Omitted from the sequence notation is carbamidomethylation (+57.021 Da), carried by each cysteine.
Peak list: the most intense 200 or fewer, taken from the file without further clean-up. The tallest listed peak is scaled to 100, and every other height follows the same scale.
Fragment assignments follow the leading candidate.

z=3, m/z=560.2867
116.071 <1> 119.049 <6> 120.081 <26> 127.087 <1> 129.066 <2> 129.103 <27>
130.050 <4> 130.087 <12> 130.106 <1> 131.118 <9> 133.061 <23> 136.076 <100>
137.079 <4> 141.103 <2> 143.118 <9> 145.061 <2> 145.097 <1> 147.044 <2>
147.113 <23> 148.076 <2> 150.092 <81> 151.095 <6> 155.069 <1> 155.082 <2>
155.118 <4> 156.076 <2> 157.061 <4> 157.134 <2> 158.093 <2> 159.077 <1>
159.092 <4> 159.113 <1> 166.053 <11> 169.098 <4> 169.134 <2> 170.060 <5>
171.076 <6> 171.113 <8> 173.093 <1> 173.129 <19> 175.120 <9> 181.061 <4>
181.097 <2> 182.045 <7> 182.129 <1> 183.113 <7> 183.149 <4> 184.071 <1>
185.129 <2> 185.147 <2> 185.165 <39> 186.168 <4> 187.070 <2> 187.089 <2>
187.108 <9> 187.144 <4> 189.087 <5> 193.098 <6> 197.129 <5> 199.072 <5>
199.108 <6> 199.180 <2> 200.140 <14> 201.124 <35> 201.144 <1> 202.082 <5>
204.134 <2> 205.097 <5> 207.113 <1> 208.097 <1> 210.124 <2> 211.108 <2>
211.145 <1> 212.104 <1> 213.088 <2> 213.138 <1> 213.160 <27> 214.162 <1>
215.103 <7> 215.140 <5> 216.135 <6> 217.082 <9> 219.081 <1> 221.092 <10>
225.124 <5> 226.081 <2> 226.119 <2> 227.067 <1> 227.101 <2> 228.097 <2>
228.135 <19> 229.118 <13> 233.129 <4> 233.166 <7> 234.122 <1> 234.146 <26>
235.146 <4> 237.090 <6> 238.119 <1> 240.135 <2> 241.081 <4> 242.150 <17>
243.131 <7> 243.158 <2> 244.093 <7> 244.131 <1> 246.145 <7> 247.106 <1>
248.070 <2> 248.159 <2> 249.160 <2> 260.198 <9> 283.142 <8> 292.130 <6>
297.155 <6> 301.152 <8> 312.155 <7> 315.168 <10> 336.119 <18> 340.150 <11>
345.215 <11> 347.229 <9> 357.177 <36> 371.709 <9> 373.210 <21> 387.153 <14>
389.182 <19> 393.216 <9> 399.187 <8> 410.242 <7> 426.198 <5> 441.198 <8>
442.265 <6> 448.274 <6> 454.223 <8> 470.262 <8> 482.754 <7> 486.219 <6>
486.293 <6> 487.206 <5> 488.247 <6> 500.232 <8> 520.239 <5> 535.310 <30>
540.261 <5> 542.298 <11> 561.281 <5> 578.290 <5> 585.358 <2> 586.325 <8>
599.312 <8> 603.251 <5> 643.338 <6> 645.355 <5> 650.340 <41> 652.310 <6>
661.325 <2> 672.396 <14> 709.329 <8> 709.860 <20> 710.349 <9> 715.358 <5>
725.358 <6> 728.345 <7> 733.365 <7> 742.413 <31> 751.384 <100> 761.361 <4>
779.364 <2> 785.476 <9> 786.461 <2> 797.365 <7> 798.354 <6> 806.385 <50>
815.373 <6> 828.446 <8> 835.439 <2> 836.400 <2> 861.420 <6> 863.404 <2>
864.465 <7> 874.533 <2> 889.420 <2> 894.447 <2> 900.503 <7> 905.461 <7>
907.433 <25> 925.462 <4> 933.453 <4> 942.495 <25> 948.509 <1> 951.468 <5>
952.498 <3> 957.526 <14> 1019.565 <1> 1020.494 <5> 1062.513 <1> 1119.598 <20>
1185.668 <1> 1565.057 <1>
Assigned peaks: 147.113: y1 +K, 234.146: y2 +S, 347.229: y3 +I, 448.274: y4 +T, 535.310: y5 +S, 650.340: y6 +D, 751.384: y7 +T, 864.465: y8 +I, 242.150: b2 +LQ, 357.177: b3 +D, 470.262: b4 +I, 599.312: b5 +E, 728.345: b6 +E, 815.373: b7 +S, 129.103: y1-H2O, 130.087: y1-NH3, 216.135: y2-H2O, 225.124: b2-NH3, 340.150: b3-NH3, 797.365: b7-H2O, 798.354: b7-NH3, 442.265: a4, 486.219: internal QDIE, 487.206: internal DIEE, 130.106: y1-H2O M+1, 235.146: y2 M+1
Top candidate: LQDIEESITDSTISK
Assignment confidence: confident
Modified residues: none
Elemental formula: C70H119N17O30
Share of listed intensity explained: 24%
Bonds covered: 13 of 14
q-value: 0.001
Protein: Glutamate synthase [NADH] (SMACR_02431, A0A8S8ZNE8)
Protein's organism: Sordaria macrospora

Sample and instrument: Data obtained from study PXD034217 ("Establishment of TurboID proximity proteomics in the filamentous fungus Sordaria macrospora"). Sample organism: Sordaria macrospora. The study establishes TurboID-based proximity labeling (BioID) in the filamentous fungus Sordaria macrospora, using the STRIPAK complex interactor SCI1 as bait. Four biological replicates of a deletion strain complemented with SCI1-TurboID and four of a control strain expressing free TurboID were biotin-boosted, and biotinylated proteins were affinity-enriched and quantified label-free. Sample details: material: mycelium; medium: Sordaria Westergaard's medium with 50 nM biotin and 40 mg/L arginine; time: 4 days growth; treatment: biotin boost 10 µM, 30 min; extract: biotin affinity purification (Strep-Tactin). The proteins had been digested by trypsin. The instrument in this experiment was Q Exactive HF. The software merged each recognised isotope cluster into one peak at charge 1.